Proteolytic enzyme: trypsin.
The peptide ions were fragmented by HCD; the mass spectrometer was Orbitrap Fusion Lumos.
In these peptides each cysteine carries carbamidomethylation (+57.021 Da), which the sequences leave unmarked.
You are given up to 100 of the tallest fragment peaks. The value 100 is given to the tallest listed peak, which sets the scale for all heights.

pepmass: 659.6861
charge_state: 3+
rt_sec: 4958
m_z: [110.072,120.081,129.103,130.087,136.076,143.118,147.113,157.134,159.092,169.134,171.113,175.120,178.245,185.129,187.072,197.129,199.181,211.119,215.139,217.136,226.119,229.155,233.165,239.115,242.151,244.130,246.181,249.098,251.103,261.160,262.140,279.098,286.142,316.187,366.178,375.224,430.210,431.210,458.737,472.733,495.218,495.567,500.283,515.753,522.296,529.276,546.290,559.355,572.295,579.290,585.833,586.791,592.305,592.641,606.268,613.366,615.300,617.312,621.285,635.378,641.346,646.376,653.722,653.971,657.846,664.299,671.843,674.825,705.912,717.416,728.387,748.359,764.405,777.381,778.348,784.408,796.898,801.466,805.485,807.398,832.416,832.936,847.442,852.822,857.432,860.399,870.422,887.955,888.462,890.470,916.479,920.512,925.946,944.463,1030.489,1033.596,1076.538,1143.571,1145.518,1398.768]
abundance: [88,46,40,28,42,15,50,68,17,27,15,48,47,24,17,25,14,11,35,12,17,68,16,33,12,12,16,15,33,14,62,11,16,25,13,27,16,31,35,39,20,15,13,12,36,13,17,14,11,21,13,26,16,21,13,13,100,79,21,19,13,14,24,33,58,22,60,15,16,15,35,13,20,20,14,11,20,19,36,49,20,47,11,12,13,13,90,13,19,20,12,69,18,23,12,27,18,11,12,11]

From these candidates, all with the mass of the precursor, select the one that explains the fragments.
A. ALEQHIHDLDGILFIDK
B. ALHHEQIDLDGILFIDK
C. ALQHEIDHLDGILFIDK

Answer: C (ALQHEIDHLDGILFIDK).

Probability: 0.99
Assigned peaks:
147.11	y1
262.14	y2
375.22	y3
522.30	y4
635.38	y5
805.49	y7
920.51	y8
1033.60	y9
585.83	y10 2+
1398.77	y12
764.41	y13 2+
832.94	y14 2+
185.13	b2
579.29	b5
807.40	b7
944.46	b8
472.73	b8 2+
529.28	b9 2+
586.79	b10 2+
615.30	b11 2+
671.84	b12 2+
728.39	b13 2+
129.10	y1-H2O
130.09	y1-NH3
244.13	y2-H2O
887.96	y15-H2O 2+
888.46	y15-NH3 2+
157.13	a2
143.12	internal GI-CO
171.11	internal GI
233.17	internal LF-CO
242.15	internal LQ
261.16	internal LF
286.14	internal LDG
366.18	internal IDH
495.22	internal HEID
110.07	imm(H)
120.08	imm(F)
Probably co-isolated: EIGELIADAMEK [z=2] - y6 664.30, y7 777.38, y8 890.47, y10 1076.54